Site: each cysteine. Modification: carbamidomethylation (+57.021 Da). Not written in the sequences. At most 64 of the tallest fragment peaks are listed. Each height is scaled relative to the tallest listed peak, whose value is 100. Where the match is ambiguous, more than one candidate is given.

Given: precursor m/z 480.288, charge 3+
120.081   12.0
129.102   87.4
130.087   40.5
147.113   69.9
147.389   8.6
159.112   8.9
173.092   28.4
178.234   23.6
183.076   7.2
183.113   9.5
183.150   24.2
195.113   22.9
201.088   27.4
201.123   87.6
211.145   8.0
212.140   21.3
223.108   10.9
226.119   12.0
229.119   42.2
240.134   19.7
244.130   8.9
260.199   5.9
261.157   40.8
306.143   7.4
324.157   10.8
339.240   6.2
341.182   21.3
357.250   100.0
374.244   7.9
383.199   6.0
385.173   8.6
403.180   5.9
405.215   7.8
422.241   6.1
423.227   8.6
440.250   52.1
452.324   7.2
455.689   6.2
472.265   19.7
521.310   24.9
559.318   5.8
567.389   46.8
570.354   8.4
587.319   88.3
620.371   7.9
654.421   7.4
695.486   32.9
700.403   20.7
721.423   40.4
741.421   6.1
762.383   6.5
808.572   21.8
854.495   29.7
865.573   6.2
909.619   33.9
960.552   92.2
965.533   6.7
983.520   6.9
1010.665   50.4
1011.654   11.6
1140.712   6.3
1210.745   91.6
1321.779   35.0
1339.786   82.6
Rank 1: VEAETTLKPIPIK [0.99]
PTMs: none | Formula: C66H115N15O20 | Matched intensity: 56% | From protein: WD repeat and HMG-box DNA-binding protein 1 (LOC113502160, A0A7E5WFA3)
Annotation:
147.11 → y1
260.20 → y2
357.25 → y3
567.39 → y5
695.49 → y6
808.57 → y7
909.62 → y8
1010.67 → y9
570.35 → y10^2
1210.75 → y11
1339.79 → y12
229.12 → b2
129.10 → y1-H2O
130.09 → y1-NH3
339.24 → y3-H2O
452.32 → y4-H2O
1321.78 → y12-H2O
201.12 → a2
173.09 → internal EA-CO
183.08 → internal EA-H2O
183.15 → internal PI-CO
201.09 → internal EA
211.15 → internal PI

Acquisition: The study's record names Spodoptera frugiperda and Trichoplusia ni. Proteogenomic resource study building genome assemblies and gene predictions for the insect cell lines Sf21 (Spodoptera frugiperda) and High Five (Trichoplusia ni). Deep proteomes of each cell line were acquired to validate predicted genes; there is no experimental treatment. The sample: strain: High Five; material: cells; extract: tryptic peptides, high pH reversed-phase prefractionated; method: MaxQuant Andromeda peak list, HCD FTMS. Digestion protease: trypsin. Fragment peaks have been charge-reduced to 1+ wherever their charge could be determined.